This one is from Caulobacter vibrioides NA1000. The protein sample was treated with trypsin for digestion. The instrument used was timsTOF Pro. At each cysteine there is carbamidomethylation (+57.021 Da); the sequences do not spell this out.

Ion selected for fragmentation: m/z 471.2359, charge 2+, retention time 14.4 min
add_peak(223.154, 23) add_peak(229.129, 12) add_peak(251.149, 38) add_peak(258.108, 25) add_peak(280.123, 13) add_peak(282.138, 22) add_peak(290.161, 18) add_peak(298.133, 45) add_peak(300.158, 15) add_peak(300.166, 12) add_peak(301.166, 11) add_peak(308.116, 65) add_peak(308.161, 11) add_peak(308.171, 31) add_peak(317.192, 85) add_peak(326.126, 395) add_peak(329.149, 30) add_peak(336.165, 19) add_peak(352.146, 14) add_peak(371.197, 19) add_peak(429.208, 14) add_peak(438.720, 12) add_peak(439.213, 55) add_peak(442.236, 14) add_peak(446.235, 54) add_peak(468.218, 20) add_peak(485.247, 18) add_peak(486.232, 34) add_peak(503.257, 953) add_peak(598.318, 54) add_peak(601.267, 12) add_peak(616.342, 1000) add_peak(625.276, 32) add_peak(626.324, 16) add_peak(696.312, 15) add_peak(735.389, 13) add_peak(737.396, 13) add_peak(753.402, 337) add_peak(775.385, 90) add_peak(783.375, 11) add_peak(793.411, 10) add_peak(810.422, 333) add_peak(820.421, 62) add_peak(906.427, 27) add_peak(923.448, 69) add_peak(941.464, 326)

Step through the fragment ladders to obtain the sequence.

The neutral mass of the precursor (m/z 471.2359, 2+) is 940.457 Da.

y-ion ladder, read starting at the C-terminus, from H2O plus a proton (19.018):
y? 317.192: +298.174 = a gap of unknown composition
y? 446.235: +129.043 = E
y? 503.257: +57.022 = G
y? 616.342: +113.085 = L/I
y? 753.402: +137.060 = H
y? 810.422: +57.020 = G
Remaining mass between the last y ion and MH+: 131.04 = M

b series, N-terminal end first, starting from the mass of a proton (1.007):
b? 326.126: +325.119 = a gap of unknown composition
b? 439.213: +113.087 = L/I
b? 625.276: +186.063 = a gap that could be W, or A + D, or E + G
b? 696.312: +71.036 = A
Going from the last b ion to the whole peptide (MH+ minus water): 227.14 = a gap that could be A + R, or L/I + N, or Q + V

The steps fix MGHLGEA{227.14}, where a mass stands for residues that they leave open. L stands for leucine or isoleucine, which have the same mass.

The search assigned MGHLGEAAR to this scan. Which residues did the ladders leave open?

227.14: AR, 227.138 by calculation
The whole peptide comes to 940.455 Da, against 940.457 measured.

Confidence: 0.99
What each peak is: {"y6": 616.342, "y5": 503.257, "b3": 326.126, "y7": 753.402, "y8": 810.422, "p": 941.464, "y3": 317.192, "b3-H2O": 308.116, "b4": 439.213, "y4": 446.235, "a3": 298.133, "internal HL": 251.149, "y5-NH3": 486.232, "b6": 625.276, "internal GHL": 308.171, "internal GEA": 258.108, "internal HL-CO": 223.154, "y5-H2O": 485.247, "b7": 696.312, "y6-NH3++": 300.158, "y4-NH3": 429.208, "y7-H2O": 735.389, "y3-NH3": 300.166, "y2-NH3": 229.129}